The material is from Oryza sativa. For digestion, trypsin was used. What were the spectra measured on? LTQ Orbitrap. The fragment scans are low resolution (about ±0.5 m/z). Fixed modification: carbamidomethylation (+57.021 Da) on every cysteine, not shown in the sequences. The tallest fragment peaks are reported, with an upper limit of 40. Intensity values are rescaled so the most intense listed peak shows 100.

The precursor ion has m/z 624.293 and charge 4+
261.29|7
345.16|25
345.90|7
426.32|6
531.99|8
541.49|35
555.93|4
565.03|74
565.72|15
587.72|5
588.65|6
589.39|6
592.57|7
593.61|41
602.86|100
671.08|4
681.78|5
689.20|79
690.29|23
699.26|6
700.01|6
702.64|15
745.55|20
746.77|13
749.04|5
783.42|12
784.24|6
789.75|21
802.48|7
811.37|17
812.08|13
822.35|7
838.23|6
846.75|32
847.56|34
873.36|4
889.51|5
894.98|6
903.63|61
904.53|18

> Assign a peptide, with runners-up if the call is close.
GAEGHHVYFVHSYHALPSDENK (confidence 99%)

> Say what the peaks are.
  261.29 y2
  345.16 y6++ or b7++
  426.32 b8++
  541.49 b14+++
  565.03 b15+++
  589.39 b6
  602.86 b16+++
  689.20 y6
  690.29 y6 isotope
  702.64 b19+++
  745.55 b20+++
  749.04 y13++
  783.42 b21+++ or y20-H2O+++
  789.75 y20+++
  802.48 y7
  811.37 b14++
  822.35 y14++
  846.75 b15++
  873.36 y8
  903.63 b16++

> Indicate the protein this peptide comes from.
Glutamine amidotransferase domain-containing protein (OsJ_10181, B9F6U6), residues 291 to 312 (other genes whose proteins hold it: 1).

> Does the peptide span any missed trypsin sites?
It has none.

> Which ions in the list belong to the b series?
b6, b8, b14, b15, b16, b19 and b20.